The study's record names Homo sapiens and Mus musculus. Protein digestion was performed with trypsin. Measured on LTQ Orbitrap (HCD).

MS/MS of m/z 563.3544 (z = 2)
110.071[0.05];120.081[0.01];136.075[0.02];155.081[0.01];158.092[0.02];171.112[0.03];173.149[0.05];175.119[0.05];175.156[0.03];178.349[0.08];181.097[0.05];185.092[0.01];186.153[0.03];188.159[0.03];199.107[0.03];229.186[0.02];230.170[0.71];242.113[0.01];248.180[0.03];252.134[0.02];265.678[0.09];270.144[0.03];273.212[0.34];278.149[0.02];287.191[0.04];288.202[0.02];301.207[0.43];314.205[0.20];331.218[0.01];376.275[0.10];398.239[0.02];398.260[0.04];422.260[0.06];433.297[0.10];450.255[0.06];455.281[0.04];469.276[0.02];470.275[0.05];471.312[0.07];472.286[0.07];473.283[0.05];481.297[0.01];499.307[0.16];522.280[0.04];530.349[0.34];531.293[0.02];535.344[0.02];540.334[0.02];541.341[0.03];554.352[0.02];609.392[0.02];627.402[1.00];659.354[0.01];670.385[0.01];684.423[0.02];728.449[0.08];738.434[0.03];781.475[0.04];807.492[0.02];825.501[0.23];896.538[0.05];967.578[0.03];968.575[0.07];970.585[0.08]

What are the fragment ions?
155.08 internal PG; 171.11 internal PT-CO; 181.10 internal PT-H2O; 199.11 internal PT; 230.17 intact tag; 252.13 internal PPG; 273.21 a1; 301.21 b1; 314.21 y4^2+; 376.28 y1; 398.26 b2; 433.30 y2; 471.31 a3; 481.30 b3-H2O; 499.31 b3; 530.35 y3; 554.35 prec-H2O^2+; 609.39 y4-H2O; 627.40 y4; 728.45 y5; 807.49 y6-H2O; 825.50 y6

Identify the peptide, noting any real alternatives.
[+229.1629]-APTPPGK[+229.1629], 99%

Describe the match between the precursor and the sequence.
The m/z calculates to 563.3552, so the error is -1.5 ppm.

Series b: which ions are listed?
b1, b2 and b3.